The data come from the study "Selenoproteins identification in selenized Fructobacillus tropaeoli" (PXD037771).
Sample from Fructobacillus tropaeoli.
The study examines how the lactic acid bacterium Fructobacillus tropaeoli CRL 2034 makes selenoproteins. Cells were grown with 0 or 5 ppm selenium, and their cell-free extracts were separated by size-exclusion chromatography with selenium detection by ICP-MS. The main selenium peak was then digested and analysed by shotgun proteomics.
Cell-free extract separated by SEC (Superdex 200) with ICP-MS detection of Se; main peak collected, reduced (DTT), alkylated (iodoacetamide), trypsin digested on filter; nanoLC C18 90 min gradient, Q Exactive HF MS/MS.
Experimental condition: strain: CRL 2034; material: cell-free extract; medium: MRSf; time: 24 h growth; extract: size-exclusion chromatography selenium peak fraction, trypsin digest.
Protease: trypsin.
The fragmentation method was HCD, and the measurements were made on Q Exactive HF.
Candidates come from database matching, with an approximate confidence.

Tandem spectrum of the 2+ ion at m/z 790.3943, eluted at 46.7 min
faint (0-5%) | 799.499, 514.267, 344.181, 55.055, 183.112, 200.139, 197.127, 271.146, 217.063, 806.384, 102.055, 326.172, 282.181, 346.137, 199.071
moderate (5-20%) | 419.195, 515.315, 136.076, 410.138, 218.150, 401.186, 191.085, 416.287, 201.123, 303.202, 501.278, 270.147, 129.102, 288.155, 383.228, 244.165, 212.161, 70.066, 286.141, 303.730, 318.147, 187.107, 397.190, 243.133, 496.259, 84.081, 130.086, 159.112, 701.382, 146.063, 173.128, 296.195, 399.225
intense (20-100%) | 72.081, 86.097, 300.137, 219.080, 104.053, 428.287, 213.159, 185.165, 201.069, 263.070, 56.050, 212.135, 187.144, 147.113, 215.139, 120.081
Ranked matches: {"M[Oxidation]DFNEQGGAVVLGVK": "90%"}
Elemental formula: C68H110N18O23S
Monoisotopic mass: 1578.7712 Da
Bonds covered: 6 of 14
Protein: Phosphate acyltransferase (plsX, A0A3F3HE58)
Protein's organism: Fructobacillus tropaeoli
Residues whose order the peaks leave open: M1-D2, N4-Q6, G7-V11, G13-V14
Peaks accounted for:
* 72.081 = imm(V)
* 84.081 = imm(K-NH3)
* 86.097 = imm(L/I)
* 102.055 = imm(E)
* 104.053 = imm(M)
* 120.081 = imm(F)
* 129.102 = y1-H2O+
* 130.086 = y1-NH3+
* 147.113 = y1+
* 199.071 = b2-CH4SO+
* 263.070 = b2+
* 303.202 = y3+
* 346.137 = b3-CH4SO+
* 410.138 = b3+
* 416.287 = y4+
* 799.499 = y9+
Likely interfering peptide: MSVTLETDADSPIAK (2+, m/z 789.39): y2+ 218.150, b2+ 219.080, b3+ 318.147, b4+ 419.195, y4+ 428.287, y5+ 515.315, y7+ 701.382